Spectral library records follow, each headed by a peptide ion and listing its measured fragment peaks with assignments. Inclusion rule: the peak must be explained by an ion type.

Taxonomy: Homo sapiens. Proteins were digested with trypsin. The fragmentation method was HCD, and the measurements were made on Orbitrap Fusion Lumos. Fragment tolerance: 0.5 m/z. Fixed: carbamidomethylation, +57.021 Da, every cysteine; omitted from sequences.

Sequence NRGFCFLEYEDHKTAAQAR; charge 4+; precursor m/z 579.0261
Mz 175.1 Int 35 (y1+)
Mz 223.2 Int 12 (y4++)
Mz 243.1 Int 20 (a2+)
Mz 328.2 Int 14 (b3+)
Mz 441.8 Int 29 (y8++)
Mz 445.2 Int 16 (y4+)
Mz 447.2 Int 19 (a4+)
Mz 475.3 Int 36 (b4+)
Mz 516.3 Int 29 (y5+)
Mz 563.8 Int 17 (y10++)
Mz 607.3 Int 22 (a5+)
Mz 617.4 Int 100 (y6+)
Mz 635.3 Int 61 (b5+)
Mz 645.2 Int 26 (y11++)
Mz 709.8 Int 25 (y12++)
Mz 745.5 Int 70 (y7+)
Mz 746.5 Int 24 (y7+ M+1)
Mz 782.5 Int 34 (b6+)
Mz 867.4 Int 15 (a7+)
Mz 882.4 Int 13 (y8+)
Mz 997.5 Int 16 (y9+)
Probability correct: 99%

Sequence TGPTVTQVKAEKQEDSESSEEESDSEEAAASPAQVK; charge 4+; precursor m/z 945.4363
Mz 159.1 Int 9 (b2+)
Mz 238.2 Int 11 (b3-H2O+)
Mz 246.2 Int 15 (y2+)
Mz 256.1 Int 12 (b3+)
Mz 329.2 Int 11 (a4+)
Mz 339.2 Int 22 (b4-H2O+)
Mz 356.3 Int 15 (y3-H2O+)
Mz 357.2 Int 23 (b4+)
Mz 374.3 Int 14 (y3+)
Mz 428.3 Int 13 (y4-NH3+ or a5+)
Mz 438.3 Int 37 (b5-H2O+)
Mz 439.2 Int 12 (b5-H2O+ M+1)
Mz 445.3 Int 9 (y4+)
Mz 456.2 Int 16 (b5+)
Mz 542.4 Int 100 (y5+)
Mz 543.4 Int 31 (y5+ M+1)
Mz 629.4 Int 82 (y6+)
Mz 630.3 Int 32 (y6+ M+1)
Mz 700.4 Int 85 (y7+)
Mz 701.5 Int 33 (y7+ M+1)
Mz 771.5 Int 80 (y8+)
Mz 772.5 Int 31 (y8+ M+1)
Mz 784.4 Int 12 (b8+)
Mz 842.5 Int 50 (y9+)
Mz 843.5 Int 21 (y9+ M+1)
Mz 971.6 Int 28 (y10+)
Mz 972.6 Int 15 (y10+ M+1)
Mz 1066.5 Int 10 (b20++)
Mz 1112.7 Int 16 (b11+)
Mz 1113.6 Int 9 (b11+ M+1)
Mz 1131.0 Int 15 (b21++)
Mz 1187.7 Int 11 (y12+)
Mz 1195.6 Int 13 (b22++)
Mz 1296.6 Int 12 (b24++)
Probability correct: 99%

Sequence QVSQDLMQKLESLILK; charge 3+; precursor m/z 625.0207
Mz 187.2 Int 20 (y3++)
Mz 200.1 Int 91 (a2+)
Mz 210.2 Int 23 (b2-H2O+)
Mz 211.1 Int 29 (b2-NH3+)
Mz 243.9 Int 20 (y4++)
Mz 260.2 Int 100 (y2+)
Mz 297.2 Int 21 (b3-H2O+)
Mz 443.3 Int 19 (b4+)
Mz 540.2 Int 70 (b5-H2O+)
Mz 573.5 Int 21 (y5+)
Mz 577.4 Int 20 (b10-H2O++)
Mz 601.8 Int 27 (y10++)
Mz 653.4 Int 44 (b6-H2O+)
Mz 702.4 Int 71 (y6+)
Mz 703.4 Int 20 (y6+ M+1)
Mz 815.5 Int 26 (y7+)
Mz 873.0 Int 18 (y15++)
Mz 943.7 Int 57 (y8+)
Mz 944.5 Int 35 (y8+ M+1)
Mz 1202.9 Int 20 (y10+)
Mz 1430.8 Int 20 (y12+)
Probability correct: 99%